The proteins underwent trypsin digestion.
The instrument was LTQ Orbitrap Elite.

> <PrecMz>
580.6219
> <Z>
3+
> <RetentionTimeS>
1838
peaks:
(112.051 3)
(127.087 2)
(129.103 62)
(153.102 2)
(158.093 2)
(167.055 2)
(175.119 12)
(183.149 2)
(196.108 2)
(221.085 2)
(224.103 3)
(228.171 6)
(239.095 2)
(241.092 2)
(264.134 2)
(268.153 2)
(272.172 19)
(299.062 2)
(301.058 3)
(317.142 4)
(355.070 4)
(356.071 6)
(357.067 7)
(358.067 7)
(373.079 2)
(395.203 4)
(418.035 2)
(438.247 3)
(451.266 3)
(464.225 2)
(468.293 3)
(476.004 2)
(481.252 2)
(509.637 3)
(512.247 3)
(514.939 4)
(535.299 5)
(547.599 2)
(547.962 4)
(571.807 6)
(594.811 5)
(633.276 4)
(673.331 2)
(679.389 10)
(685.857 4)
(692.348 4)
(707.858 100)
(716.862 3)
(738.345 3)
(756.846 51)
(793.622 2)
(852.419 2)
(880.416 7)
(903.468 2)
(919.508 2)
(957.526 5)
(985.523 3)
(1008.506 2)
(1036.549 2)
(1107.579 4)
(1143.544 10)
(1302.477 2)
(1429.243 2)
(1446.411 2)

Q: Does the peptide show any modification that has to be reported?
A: Yes. Reportable: phosphorylation on S13.

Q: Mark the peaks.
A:
- 158.093: y1-NH3+
- 175.119: y1+
- 228.171: b2+
- 268.153: y5-H3PO4++
- 272.172: y2+
- 317.142: y5++
- 438.247: y4-H3PO4+
- 512.247: internal-PERE
- 535.299: y5-H3PO4+
- 547.599: y14+++
- 547.962: precursor-H3PO4+++
- 594.811: y11-H3PO4++
- 633.276: y5+
- 685.857: b13-H3PO4++
- 707.858: y13-H3PO4++
- 738.345: internal-PEREPE
- 756.846: y13++
- 903.468: y9-H3PO4+
- 1036.549: b9+
- 1107.579: b10+

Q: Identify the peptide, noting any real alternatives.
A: VKPEREPEAAPPS(ph)PR (0.99)